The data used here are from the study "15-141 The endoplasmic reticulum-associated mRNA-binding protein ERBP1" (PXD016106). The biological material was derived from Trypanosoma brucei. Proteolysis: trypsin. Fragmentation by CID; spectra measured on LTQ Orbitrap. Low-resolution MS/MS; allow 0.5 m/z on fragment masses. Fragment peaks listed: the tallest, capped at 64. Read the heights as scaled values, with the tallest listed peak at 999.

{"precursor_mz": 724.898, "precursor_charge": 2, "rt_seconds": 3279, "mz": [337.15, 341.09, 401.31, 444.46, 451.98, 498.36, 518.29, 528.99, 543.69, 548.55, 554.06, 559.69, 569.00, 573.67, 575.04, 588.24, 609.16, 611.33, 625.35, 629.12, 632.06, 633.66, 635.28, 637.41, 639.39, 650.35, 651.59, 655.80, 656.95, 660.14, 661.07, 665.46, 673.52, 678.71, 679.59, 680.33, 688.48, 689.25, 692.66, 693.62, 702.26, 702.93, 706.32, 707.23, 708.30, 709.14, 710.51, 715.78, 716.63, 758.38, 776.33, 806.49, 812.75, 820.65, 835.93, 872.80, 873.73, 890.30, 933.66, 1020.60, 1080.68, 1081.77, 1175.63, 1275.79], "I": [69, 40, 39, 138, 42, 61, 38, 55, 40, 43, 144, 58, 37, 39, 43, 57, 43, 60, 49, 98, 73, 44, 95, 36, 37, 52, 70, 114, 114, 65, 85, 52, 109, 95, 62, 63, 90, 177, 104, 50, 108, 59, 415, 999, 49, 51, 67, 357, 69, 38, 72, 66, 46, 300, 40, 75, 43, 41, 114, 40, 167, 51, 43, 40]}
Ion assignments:
- y4, 444.46
- y6, 673.52
- y7, 820.65
- y8, 933.66
- y9, 1080.68
- b11, 1175.63
- b5-H2O, 498.36
- precursor-H2O^2, 715.78
- y9 M+1, 1081.77
Best candidate: APSIFLFNDGLVR
Assignment confidence: high, 99%
Monoisotopic mass: 1447.7823 Da | Explained intensity: 22% | Cleavages seen: 6 of 12 | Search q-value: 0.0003 | Neutral mass: 1447.781 Da | Residues the ladder does not order: A1-I4, N8-D9, G10-L11, V12-R13